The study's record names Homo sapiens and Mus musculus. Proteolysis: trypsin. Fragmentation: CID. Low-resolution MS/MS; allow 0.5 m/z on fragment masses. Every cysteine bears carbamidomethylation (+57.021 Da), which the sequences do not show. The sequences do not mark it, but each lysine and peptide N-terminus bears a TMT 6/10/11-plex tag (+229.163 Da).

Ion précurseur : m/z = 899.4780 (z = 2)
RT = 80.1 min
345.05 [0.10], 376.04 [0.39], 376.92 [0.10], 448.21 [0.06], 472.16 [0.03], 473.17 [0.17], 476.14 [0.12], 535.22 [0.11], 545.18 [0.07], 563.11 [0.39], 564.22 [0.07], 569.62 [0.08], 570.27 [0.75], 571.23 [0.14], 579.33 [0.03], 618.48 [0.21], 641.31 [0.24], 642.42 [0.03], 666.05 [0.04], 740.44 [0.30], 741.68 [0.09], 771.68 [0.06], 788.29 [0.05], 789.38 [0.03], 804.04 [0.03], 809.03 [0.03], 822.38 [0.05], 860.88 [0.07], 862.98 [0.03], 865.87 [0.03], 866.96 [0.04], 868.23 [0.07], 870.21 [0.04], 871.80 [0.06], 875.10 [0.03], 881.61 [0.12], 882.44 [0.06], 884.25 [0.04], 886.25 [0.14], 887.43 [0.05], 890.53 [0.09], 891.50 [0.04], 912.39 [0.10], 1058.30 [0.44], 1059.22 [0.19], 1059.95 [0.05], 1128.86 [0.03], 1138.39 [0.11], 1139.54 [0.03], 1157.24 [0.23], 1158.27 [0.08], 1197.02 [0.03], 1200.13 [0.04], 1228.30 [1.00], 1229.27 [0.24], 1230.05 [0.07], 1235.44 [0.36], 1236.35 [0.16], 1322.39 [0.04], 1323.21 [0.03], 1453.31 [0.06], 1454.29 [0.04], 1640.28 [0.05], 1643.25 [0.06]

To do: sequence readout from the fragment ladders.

The neutral mass of the precursor (m/z 899.4780, 2+) is 1796.941 Da.

The y ladder begins at 19.018 (water plus a proton) and is read from the C-terminus:
y1 376.04: +357.02 = K(+229.16)
y2 473.17: +97.13 = P
y3 570.27: +97.10 = P
y4 641.31: +71.04 = A
y5 740.44: +99.13 = V
y7 912.39: +171.95 = possibly A + T, or D + G
y9 1138.39: +226.00 = possibly E + P, or L/I + L/I
y10 1235.44: +97.05 = P
Last y -> MH+ (whole peptide): 562.51 = possibly F + W, or M(+15.99) + W, after taking off the terminal +229.16

Start at 1.007 (a proton) and follow the b series from the N-terminus:
b1 345.05: +344.04 = D with the terminal +229.16
b2 476.14: +131.09 = M
b3 563.11: +86.97 = S
b(n) 886.25: +323.14 = possibly C(+57.02) + Y, or H + W
b(n) 1058.30: +172.05 = possibly A + T, or D + G
b(n) 1157.24: +98.94 = V
b(n) 1228.30: +71.06 = A
Taking water and the last b ion from MH+ leaves 551.64 = a stretch of undetermined residues

Reading, N- to C-terminus: DMSP(226.00 Da)(172.05 Da)VAPPK (unresolved stretches are given as masses).

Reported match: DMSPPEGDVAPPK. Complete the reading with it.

226.00 = PE (calculated 226.095)
172.05 = GD (calculated 172.048)
Peptide mass: 1796.938 Da (calculated).

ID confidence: 99%
Interpreted peaks:
376.04	y1
473.17	y2
570.27	y3
641.31	y4
740.44	y5
912.39	y7
1138.39	y9
569.62	y9^2
1235.44	y10
618.48	y10^2
345.05	b1
476.14	b2
563.11	b3
886.25	b6
1058.30	b8
1157.24	b9
1228.30	b10
545.18	b3-H2O
868.23	b6-H2O
535.22	a3
890.53	p-H2O^2
376.92	y1+i
564.22	b3+i
571.23	y3+i
642.42	y4+i
887.43	b6+i
1059.22	b8+i
1139.54	y9+i
1158.27	b9+i
1229.27	b10+i
1236.35	y10+i